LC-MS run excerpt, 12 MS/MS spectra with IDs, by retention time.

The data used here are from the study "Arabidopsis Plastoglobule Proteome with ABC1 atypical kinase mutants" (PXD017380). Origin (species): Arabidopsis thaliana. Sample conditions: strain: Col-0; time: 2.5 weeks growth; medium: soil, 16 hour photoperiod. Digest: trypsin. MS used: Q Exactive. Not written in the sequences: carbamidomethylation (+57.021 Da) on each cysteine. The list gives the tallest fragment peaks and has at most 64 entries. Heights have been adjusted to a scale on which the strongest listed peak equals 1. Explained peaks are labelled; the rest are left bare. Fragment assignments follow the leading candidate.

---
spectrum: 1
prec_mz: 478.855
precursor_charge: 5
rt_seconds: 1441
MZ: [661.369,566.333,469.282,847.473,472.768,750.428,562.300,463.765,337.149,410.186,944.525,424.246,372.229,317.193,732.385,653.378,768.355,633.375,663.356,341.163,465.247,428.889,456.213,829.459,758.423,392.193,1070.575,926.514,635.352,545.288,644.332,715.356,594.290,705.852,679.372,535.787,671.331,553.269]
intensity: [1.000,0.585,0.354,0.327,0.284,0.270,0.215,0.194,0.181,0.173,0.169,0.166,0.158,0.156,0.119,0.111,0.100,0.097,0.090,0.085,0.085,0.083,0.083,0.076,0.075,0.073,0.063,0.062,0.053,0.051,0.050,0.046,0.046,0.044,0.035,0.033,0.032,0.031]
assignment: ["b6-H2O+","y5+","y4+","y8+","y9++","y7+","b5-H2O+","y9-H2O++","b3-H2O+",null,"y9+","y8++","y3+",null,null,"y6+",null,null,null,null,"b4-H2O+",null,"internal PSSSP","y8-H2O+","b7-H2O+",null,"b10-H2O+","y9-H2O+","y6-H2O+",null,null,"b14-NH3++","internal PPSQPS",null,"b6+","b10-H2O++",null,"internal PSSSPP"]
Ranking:
1) EPQKPVPPSQPSSSPPPSPPPQK [probable]

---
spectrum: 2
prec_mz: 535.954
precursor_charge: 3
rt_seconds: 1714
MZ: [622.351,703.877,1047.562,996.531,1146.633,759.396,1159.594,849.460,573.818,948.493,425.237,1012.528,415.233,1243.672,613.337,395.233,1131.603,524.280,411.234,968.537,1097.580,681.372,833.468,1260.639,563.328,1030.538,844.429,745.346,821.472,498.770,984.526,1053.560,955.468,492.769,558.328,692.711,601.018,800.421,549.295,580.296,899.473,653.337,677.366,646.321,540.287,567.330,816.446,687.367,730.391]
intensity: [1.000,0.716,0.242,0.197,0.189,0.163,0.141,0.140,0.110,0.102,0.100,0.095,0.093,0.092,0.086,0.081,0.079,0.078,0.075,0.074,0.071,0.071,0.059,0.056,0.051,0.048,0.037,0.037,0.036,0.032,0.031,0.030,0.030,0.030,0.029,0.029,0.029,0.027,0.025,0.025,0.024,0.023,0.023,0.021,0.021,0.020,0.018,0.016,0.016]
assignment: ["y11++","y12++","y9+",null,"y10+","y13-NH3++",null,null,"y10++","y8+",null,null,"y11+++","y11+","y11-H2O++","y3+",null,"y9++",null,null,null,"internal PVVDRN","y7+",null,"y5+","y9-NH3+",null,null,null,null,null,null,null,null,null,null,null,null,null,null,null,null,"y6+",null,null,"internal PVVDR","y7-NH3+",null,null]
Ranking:
1) AQYPVVDRNPAFTK [secure]

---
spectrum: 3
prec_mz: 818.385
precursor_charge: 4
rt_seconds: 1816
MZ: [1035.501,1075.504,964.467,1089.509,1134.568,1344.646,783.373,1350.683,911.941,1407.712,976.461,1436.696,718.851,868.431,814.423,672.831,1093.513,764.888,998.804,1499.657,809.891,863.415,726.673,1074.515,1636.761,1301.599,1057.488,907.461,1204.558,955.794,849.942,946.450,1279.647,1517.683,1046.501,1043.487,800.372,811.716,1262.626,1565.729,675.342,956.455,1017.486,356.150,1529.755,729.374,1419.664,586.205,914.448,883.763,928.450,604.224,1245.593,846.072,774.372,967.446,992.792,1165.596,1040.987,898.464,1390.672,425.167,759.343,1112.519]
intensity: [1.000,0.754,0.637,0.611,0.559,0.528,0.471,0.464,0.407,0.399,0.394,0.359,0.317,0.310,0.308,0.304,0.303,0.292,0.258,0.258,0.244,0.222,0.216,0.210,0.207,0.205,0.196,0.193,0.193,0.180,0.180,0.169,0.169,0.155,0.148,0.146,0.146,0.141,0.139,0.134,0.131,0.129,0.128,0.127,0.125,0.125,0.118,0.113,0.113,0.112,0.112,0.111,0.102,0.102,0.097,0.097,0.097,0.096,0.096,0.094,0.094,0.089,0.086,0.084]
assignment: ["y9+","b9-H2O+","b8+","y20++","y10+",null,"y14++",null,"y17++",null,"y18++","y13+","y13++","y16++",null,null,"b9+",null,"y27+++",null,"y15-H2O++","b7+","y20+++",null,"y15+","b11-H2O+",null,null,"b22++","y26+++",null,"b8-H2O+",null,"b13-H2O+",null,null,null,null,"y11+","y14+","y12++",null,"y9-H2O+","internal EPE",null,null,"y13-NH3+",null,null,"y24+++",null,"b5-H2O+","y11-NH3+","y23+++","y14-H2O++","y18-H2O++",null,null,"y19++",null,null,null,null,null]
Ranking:
1) EFESELKTEPEESVAESSQVATSNKEEEK [secure]

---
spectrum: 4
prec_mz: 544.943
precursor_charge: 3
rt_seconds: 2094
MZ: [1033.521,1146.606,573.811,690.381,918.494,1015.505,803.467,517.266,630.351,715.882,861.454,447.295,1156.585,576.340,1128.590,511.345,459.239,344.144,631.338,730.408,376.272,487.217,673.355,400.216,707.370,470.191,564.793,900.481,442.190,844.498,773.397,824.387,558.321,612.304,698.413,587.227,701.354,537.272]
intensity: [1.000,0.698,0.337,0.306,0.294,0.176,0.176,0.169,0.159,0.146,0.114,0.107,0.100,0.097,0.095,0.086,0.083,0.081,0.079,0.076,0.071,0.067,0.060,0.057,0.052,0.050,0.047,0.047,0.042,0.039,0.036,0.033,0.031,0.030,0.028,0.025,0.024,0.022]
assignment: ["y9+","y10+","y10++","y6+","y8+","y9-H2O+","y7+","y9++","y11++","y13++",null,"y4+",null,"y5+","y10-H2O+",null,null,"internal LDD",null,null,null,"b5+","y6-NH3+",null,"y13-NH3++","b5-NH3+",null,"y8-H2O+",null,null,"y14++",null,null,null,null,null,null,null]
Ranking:
1) SDGNILDDLNEATKK [secure]

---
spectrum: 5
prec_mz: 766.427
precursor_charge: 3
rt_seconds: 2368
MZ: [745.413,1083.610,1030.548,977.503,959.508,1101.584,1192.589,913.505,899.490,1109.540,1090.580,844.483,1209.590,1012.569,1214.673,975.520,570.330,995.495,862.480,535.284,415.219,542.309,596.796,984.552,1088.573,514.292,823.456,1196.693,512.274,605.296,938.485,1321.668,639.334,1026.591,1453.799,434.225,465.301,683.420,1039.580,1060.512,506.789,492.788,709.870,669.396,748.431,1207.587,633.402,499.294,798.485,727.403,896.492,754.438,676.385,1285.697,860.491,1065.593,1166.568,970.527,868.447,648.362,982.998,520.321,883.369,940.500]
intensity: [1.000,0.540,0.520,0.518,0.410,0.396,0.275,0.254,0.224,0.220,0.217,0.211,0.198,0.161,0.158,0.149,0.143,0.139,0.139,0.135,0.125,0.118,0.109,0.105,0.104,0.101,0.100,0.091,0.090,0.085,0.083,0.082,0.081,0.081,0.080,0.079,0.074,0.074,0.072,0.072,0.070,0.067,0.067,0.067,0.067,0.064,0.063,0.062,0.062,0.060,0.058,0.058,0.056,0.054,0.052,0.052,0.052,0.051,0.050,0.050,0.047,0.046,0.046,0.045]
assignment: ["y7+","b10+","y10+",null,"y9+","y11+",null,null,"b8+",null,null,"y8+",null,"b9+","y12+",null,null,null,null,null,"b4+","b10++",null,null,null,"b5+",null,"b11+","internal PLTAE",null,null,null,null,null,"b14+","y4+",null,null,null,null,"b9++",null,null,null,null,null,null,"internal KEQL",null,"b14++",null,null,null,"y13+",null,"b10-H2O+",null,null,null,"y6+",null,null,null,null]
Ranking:
1) VSDIVKEQLALAADVPLTAESK [secure]

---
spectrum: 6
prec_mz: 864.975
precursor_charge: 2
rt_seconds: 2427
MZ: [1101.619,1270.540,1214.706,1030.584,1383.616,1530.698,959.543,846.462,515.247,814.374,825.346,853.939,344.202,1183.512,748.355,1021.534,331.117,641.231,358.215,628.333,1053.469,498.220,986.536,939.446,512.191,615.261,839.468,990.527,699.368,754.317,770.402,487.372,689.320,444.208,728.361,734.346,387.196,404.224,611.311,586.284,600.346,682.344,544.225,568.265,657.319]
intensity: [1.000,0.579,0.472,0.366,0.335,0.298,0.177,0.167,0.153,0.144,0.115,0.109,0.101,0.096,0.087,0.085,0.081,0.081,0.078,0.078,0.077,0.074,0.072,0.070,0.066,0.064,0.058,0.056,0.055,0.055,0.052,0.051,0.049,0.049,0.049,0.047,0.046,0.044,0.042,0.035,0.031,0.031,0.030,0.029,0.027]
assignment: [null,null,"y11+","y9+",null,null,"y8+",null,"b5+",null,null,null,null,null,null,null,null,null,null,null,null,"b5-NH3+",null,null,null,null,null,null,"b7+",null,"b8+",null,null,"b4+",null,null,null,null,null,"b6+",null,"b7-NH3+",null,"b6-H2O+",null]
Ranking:
1) ENVTAALAGDNLRTRK [probable]

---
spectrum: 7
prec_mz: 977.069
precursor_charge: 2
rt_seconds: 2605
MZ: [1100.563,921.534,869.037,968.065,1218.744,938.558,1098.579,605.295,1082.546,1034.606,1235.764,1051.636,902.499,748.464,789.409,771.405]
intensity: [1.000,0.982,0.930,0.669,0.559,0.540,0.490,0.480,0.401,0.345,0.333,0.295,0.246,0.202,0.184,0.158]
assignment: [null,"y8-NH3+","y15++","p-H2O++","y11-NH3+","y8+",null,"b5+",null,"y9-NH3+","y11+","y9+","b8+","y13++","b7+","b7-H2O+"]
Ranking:
1) SELQFLALLPSLRPNVR [probable]

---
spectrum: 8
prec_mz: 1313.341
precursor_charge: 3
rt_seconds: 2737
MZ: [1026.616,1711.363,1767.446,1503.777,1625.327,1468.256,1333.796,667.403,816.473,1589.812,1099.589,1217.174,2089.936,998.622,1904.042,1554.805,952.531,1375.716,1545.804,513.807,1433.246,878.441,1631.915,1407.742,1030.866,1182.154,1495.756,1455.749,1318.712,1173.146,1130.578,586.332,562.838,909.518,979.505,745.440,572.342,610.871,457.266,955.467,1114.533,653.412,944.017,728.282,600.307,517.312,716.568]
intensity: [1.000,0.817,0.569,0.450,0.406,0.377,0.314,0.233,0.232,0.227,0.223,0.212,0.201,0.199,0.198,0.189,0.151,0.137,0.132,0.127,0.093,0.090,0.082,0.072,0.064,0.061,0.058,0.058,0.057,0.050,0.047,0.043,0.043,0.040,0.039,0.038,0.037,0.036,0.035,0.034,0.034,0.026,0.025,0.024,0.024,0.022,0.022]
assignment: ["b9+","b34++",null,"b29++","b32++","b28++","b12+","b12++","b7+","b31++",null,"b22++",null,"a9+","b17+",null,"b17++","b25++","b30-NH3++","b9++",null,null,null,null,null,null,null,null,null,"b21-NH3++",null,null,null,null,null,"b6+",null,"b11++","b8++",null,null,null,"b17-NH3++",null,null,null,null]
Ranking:
1) RKPTVYAPLPPLPAEWSPFTLASDDGGAATAAGDLVSGAA [probable]

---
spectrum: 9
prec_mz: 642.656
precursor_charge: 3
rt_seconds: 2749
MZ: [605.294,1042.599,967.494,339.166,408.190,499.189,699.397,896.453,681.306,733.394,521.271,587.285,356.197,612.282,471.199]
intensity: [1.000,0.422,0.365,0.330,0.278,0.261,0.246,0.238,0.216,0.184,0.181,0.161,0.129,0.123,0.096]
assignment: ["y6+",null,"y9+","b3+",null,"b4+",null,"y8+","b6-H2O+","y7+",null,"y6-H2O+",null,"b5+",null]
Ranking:
1) (-17.03)-QVQCISFIAYKPPSFTG [probable]

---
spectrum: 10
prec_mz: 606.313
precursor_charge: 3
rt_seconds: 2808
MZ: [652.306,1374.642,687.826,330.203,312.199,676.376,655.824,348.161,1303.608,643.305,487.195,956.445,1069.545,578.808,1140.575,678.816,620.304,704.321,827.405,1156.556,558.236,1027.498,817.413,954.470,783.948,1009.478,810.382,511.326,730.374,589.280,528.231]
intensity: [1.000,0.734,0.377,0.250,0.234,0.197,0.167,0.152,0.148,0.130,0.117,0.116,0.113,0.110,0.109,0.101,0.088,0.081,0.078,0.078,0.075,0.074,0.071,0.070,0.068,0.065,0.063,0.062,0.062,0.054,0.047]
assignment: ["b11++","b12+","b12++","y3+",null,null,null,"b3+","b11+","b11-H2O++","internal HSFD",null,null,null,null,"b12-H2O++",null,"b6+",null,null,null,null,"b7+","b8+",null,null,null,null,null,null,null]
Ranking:
1) M(+15.99)SLEQVLHSFDALPLT [probable]

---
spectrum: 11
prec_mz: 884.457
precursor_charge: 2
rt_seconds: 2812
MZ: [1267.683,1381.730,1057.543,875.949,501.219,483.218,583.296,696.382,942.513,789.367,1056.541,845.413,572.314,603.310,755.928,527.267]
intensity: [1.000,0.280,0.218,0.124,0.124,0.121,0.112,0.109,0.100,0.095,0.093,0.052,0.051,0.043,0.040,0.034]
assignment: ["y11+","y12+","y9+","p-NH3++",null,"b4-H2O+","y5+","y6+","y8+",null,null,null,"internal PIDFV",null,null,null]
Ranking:
1) EEKNPIDFVLGFMTK [probable]

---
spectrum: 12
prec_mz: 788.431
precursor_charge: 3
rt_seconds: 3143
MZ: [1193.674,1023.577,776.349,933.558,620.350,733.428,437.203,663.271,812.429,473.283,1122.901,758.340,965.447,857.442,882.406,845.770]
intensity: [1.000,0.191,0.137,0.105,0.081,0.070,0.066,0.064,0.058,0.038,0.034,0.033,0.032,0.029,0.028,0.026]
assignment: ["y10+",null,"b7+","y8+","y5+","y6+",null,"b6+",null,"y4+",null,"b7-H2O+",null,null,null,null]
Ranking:
1) DM(+15.99)TALDIPVVVPYSILFNLAR [probable]